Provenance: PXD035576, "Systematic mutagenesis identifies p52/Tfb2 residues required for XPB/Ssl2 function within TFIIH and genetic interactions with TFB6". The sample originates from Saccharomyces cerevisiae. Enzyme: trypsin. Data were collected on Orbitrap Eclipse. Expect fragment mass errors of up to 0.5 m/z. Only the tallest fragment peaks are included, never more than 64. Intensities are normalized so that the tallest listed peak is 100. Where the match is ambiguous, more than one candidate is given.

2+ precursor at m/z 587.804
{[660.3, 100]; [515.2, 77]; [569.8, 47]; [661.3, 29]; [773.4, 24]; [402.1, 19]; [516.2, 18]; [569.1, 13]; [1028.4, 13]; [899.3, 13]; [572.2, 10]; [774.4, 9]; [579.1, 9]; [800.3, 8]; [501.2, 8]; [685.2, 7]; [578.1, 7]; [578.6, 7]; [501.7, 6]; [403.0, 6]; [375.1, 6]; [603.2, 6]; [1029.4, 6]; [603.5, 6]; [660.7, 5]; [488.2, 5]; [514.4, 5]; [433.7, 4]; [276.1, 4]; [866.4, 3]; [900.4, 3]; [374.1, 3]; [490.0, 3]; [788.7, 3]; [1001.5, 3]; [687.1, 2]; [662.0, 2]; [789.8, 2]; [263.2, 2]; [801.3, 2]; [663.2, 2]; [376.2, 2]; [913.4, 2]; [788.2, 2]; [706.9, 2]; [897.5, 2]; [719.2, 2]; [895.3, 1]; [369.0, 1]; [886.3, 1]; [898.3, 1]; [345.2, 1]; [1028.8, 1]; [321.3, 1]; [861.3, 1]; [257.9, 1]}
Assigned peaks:
ion	m/z
y2 +EK	276.1
y3 +V	375.1
y4 +I	488.2
y5 +D	603.2
y6 +G	660.3
y7 +L	773.4
y9 +DL	1001.5
y9++	501.2
b3 +[Acetyl]-MDL	402.1
b4 +L	515.2
b5 +G	572.2
b6 +D	687.1
b7 +I	800.3
b8 +V	899.3
b9 +E	1028.4
a3	374.1
y3 isotope	376.2
b3 isotope	403.0
b4 isotope	516.2
y7 isotope	774.4
b7 isotope	801.3
b8 isotope	900.4
Candidate: [Acetyl]-MDLLGDIVEK
Confidence: very high, 99%
Lower-ranked matches: -
PTMs: acetylation on the N-terminus; Formula: C51H87N11O18S; Intensity explained: 65%; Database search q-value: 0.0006; Organism: Saccharomyces cerevisiae